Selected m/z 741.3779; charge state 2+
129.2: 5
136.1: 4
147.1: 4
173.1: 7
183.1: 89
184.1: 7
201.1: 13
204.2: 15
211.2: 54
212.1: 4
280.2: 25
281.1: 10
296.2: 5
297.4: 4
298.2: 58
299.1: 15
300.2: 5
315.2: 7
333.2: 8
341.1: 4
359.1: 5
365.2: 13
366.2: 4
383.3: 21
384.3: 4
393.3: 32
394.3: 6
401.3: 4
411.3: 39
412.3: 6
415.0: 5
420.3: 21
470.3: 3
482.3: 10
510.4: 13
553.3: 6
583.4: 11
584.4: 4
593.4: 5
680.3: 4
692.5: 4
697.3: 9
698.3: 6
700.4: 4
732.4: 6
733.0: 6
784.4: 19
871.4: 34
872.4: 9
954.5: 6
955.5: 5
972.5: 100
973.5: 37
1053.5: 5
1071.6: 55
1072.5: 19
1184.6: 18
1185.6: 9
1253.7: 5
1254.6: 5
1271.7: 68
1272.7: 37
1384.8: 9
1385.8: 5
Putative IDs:
1. PLSLVTSSNYSEGK	99%
PTMs: none; Chemical formula: C64H104N16O24; Calculated mass: 1480.7409 Da; Share of listed intensity explained: 81%; Bond coverage: 12 of 13; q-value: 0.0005; Organism: Ruminiclostridium cellulolyticum; Peptide ends: one end was not made by the enzyme; Order taken from the database: N9-Y10
Interpreted peaks: y_1-18 (129.2); immonium Y (136.1); y_1 (147.1); a_2 (183.1); y_2 (204.2); b_2 (211.2); b_3-18 (280.2); b_3 (298.2); y_3-18 (315.2); y_3 (333.2); a_4 (383.3); b_4 (411.3); b_4 M+1 (412.3); y_4 (420.3); a_5 (482.3); b_5 (510.4); y_5 or a_6 (583.4); b_6-18 (593.4); y_6 (697.3); y_7 (784.4); y_8 (871.4); y_8 M+1 (872.4); y_9-18 (954.5); y_9 (972.5); y_9 M+1 (973.5); y_10-18 (1053.5); y_10 (1071.6); y_10 M+1 (1072.5); y_11 (1184.6); y_11 M+1 (1185.6); y_12-18 (1253.7); y_12-17 (1254.6); y_12 (1271.7); y_12 M+1 (1272.7); y_13 (1384.8); y_13 M+1 (1385.8)

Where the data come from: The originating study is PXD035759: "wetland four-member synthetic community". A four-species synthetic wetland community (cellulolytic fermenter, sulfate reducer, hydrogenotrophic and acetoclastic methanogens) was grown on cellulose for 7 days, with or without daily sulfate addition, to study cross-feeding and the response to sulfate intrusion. Sample conditions: organism: Ruminiclostridium cellulolyticum + Desulfovibrio vulgaris + Methanospirillum hungatei + Methanosaeta concilii; strain: H10 + Hildenborough + JF-1 + GP6; material: cells (quad-culture cell pellet); medium: modified VM medium with 10 g/L cellulose. Digestion protease: trypsin. The measurements used LTQ Orbitrap Elite as the mass spectrometer and HCD for fragmentation. Fragments were measured at unit resolution, so match them within 0.5 m/z.